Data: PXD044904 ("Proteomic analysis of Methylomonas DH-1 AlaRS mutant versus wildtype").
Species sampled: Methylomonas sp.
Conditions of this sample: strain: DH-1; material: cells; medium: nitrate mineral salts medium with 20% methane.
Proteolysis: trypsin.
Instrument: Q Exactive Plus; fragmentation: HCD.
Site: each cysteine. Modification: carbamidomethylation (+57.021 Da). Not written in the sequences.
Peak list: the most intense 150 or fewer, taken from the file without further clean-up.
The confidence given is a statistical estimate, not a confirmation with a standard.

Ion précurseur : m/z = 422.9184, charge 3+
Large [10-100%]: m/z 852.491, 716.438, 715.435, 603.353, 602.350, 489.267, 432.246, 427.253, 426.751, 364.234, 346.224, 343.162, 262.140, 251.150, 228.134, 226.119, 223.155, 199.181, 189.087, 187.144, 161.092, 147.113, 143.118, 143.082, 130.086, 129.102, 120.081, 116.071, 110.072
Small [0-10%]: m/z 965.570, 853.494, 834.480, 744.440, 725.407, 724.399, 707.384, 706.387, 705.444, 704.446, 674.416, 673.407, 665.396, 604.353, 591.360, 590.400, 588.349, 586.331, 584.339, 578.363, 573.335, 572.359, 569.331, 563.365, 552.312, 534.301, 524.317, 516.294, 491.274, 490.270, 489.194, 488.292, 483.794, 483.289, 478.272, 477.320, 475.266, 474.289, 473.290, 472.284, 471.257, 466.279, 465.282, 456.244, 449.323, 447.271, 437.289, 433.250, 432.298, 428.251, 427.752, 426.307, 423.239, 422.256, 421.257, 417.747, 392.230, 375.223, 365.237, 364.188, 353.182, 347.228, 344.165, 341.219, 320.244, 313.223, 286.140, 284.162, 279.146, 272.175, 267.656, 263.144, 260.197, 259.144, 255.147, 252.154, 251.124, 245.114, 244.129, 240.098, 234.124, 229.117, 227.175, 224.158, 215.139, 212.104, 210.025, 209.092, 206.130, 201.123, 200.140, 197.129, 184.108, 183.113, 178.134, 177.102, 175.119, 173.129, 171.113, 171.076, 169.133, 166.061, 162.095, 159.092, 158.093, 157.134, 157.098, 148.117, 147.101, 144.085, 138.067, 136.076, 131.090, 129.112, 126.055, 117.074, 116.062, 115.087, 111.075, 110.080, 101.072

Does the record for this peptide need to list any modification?
No, nothing to report.

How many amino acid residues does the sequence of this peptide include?
It has 12 residues.

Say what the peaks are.
imm. H at 110.072; imm. H 13C at 111.075; y1-H2O at 129.102; y1-NH3 at 130.086; y1-NH3 13C at 131.090; int. LG-CO at 143.118; y1 at 147.113; y1 13C at 148.117; a2 at 161.092; a2 13C at 162.095; b2-H2O at 171.076; int. LG at 171.113; int. TL-CO at 187.144; b2 at 189.087; int. TL-H2O at 197.129; int. LL-CO at 199.181; int. LD-CO at 201.123; int. TL at 215.139; int. LH-CO at 223.155; int. LH-CO 13C at 224.158; int. LL at 227.175; int. LGG at 228.134; int. LD at 229.117; y2-H2O at 244.129; y2-NH3 at 245.114; int. LH at 251.150; int. LH 13C at 252.154; y2 at 262.140; y2 13C at 263.144; b5-H2O++ at 267.656; b3-H2O at 284.162; int. GLD at 286.140; int. LLGG at 341.219; int. GGLD at 343.162; int. GGLD 13C at 344.165; int. LLH at 364.234; int. LLH 13C at 365.237; y3 at 375.223; y8-H2O++ at 417.747; int. HLLG at 421.257; y8++ at 426.751; y8++ 13C at 427.253; y8++ 13C2 at 427.752; y8++ 13C3 at 428.251; y4 at 432.246; y4 13C at 433.250; int. TLLH at 465.282; y5-H2O at 471.257; int. LLHL at 477.320; y9++ at 483.289; y9++ 13C at 483.794; y5 at 489.267; y5 13C at 490.270; y5 13C2 at 491.274; a5 at 524.317; b5-H2O at 534.301; b5 at 552.312; y6-H2O at 584.339; y6 at 602.350; y6 13C at 603.353; y6 13C2 at 604.353; b6 at 665.396; y7 at 715.435; y7 13C at 716.438; y8-H2O at 834.480; y8 at 852.491; y8 13C at 853.494; y9 at 965.570

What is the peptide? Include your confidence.
STLLHLLGGLDK
Confidence in the match: confident, 99%

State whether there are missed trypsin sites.
No missed cleavages.

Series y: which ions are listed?
y1, y2, y3, y4, y5, y6, y7, y8 and y9.

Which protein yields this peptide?
Lipoprotein-releasing system ATP-binding protein LolD (lolD, A0A177NE93, Methylomonas koyamae), residues 50 to 61.

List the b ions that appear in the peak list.
b2, b5 and b6.